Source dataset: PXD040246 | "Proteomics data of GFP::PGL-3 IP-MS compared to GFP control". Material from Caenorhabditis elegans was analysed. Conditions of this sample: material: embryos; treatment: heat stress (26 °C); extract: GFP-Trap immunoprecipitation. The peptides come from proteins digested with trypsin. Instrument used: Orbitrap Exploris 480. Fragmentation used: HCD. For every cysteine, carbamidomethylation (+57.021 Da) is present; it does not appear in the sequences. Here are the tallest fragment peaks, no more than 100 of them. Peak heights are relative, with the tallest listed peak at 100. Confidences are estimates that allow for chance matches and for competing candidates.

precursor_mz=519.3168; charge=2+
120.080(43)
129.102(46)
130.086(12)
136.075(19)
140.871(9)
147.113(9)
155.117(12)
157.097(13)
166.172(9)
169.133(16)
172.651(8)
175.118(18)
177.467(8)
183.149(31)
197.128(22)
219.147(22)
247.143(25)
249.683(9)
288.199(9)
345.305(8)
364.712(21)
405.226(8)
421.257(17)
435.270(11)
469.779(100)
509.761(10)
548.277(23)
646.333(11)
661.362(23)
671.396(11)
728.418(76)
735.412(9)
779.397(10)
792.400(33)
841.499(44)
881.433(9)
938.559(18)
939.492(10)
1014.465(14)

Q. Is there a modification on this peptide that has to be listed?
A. Nope.

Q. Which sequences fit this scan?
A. VPIGHVFLR, very high, 99%

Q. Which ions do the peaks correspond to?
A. 469.779: y8++, 728.418: y6, 841.499: y7, 120.080: F immonium, 247.143: VF internal, 219.147: VF-CO internal, 197.128: b2, 364.712: y6++, 175.118: y1, 938.559: y8, 421.257: y7++, 169.133: a2, 671.396: y5, 435.270: y3, 288.199: y2, 405.226: PIGH internal